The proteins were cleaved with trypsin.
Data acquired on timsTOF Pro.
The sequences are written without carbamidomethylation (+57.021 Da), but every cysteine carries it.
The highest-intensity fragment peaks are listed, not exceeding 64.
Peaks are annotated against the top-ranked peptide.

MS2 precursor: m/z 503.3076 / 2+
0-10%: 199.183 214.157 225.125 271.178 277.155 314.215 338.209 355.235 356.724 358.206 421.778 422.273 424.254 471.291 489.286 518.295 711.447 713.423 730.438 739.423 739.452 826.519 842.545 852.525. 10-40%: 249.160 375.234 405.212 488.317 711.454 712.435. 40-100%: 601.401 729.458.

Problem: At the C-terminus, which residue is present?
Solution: R = arginine.

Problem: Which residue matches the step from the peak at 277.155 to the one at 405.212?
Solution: Peak-to-peak difference 128.057; matches glutamine (Q), residue mass 128.059.

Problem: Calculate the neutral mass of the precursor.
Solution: Taking the proton mass 1.00728 off the m/z and then multiplying by 2 gives 1004.601 Da.

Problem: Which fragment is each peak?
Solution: y3+ = 375.23, y4+ = 488.32, y5+ = 601.40, y6+ = 729.46, y7+ = 842.55, y7++ = 421.78, b2+ = 277.16, b3+ = 405.21, b4+ = 518.30, y2-NH3+ = 271.18, y3-NH3+ = 358.21, y4-NH3+ = 471.29, y6-H2O+ = 711.45, y6-NH3+ = 712.44, y6-NH3++ = 356.72, a2+ = 249.16, internal IQI = 355.24

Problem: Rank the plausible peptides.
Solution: YIQIISIR, probability 99%

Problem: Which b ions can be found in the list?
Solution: b2, b3 and b4.

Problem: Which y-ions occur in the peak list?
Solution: y3, y4, y5, y6 and y7.

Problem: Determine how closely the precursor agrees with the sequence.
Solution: The calculated value is m/z 503.3082, and the resulting error is -1.2 ppm.

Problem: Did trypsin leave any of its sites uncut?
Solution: Missed cleavages: none.